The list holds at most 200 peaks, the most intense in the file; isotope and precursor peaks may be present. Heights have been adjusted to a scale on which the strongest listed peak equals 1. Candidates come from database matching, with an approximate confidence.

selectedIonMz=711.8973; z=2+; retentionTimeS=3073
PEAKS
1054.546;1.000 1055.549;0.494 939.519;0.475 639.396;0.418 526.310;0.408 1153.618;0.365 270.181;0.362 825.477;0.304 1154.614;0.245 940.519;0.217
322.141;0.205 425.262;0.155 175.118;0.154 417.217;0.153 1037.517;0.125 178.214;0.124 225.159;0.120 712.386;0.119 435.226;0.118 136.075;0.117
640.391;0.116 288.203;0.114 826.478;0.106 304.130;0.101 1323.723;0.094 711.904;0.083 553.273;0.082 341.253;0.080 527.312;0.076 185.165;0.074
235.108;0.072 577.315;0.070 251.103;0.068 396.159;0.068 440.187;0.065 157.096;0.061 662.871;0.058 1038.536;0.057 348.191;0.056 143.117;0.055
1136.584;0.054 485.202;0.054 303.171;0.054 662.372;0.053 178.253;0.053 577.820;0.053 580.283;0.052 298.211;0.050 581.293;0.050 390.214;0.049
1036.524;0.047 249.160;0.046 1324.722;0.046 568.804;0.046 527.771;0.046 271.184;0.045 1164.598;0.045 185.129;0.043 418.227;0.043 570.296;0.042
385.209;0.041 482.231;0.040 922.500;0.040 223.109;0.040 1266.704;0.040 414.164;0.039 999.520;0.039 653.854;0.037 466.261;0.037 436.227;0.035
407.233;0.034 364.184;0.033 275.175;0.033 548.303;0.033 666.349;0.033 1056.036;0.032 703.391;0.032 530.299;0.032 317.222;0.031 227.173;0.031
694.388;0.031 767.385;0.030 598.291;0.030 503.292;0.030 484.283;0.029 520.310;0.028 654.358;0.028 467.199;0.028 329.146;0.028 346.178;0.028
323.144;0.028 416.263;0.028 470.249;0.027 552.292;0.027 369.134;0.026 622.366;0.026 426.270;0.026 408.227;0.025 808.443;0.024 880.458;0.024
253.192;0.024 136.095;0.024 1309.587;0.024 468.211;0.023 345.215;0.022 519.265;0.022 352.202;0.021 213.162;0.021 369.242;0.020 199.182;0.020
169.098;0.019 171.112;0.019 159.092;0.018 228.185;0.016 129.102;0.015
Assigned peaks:
129.102  a2
143.117  internal-GL-CO
157.096  b2
159.092  immonium W
171.112  internal-GL
175.118  y1
185.165  internal-LV-CO
213.162  internal-LV
270.181  b3
271.184  b3 isotope
288.203  y2
329.146  internal-VDN
352.202  internal-LTH
385.209  internal-GLVD
425.262  y3
426.270  y3 isotope
466.261  b5-H2O
484.283  b5
519.265  y8-NH3 2+
526.310  y4
527.312  y4 isotope
527.771  y8 2+
568.804  y9-NH3 2+
577.315  y9 2+
577.820  y9 2+ isotope
622.366  y5-NH3
639.396  y5
653.854  y11-NH3 2+
654.358  y11-NH3 2+ isotope
662.372  y11 2+
662.871  y11 2+ isotope
703.391  precursor-NH3 2+
711.904  precursor 2+
767.385  b7-NH3
808.443  y6-NH3
825.477  y6
826.478  y6 isotope
880.458  b8-NH3
922.500  y7-NH3
939.519  y7
940.519  y7 isotope
1036.524  y8-H2O
1037.517  y8-NH3
1054.546  y8
1055.549  y8 isotope
1136.584  y9-NH3
1153.618  y9
1154.614  y9 isotope
1266.704  y10
1323.723  y11
1324.722  y11 isotope
Top hit: VGLVDNWLTHIR, 0.99
Modifications: none
Calculated monoisotopic mass: 1421.7779 Da
Intensity explained: 66%
Bond coverage: 11 of 11

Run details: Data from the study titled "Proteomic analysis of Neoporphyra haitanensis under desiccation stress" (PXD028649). Organism: Pyropia haitanensis. Experimental condition: material: thalli; treatment: desiccation to 5% relative water content. Protease used: trypsin. The mass spectrometer used was Orbitrap Fusion Lumos, with HCD as the fragmentation method.